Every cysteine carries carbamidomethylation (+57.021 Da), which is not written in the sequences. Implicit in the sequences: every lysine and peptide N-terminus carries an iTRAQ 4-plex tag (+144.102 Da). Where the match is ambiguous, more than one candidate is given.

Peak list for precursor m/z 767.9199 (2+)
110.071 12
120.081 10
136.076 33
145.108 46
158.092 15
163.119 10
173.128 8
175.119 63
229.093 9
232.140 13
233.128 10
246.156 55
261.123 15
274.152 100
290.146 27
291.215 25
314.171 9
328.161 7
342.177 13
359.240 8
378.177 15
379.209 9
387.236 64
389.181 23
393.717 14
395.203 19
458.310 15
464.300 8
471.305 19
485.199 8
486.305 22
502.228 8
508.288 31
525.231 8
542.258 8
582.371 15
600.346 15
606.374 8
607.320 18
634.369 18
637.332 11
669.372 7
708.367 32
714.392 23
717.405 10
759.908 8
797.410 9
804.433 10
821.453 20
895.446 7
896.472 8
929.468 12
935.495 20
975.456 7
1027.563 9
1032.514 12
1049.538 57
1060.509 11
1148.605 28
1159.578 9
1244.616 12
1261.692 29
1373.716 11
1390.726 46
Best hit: ELVNNLAEIYGR
How sure: 0.99
Modified residues: only the fixed ones | Elemental formula: C65[13C]3H111N18[15N]O21 | Mass error: -1.3 ppm | Bonds covered: 11 of 11 | From protein: EH domain-containing protein 3 (Ehd3, Q9QXY6) | Residues: 330-341 | Residues the ladder does not order: none
Ions assigned:
m/z 136.08: Imm-Y
m/z 145.11: whole tag
m/z 158.09: y1-NH3
m/z 175.12: y1
m/z 229.09: internal-NN
m/z 232.14: y2
m/z 246.16: a1
m/z 274.15: b1
m/z 314.17: internal-LAE
m/z 328.16: internal-VNN
m/z 342.18: internal-NNL
m/z 359.24: a2
m/z 378.18: y3-NH3
m/z 387.24: b2
m/z 395.20: y3
m/z 458.31: a3
m/z 486.31: b3
m/z 508.29: y4
m/z 600.35: b4
m/z 637.33: y5
m/z 708.37: y6
m/z 714.39: b5
m/z 804.43: y7-NH3
m/z 821.45: y7
m/z 935.50: y8
m/z 1027.56: b8
m/z 1032.51: y9-NH3
m/z 1049.54: y9
m/z 1148.61: y10
m/z 1261.69: y11

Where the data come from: The specimen is from Mus musculus. Sample conditions: material: sperm; itraq mix: Cmtm4 knockout and wild type. Proteolysis: trypsin. The instrument was Q Exactive.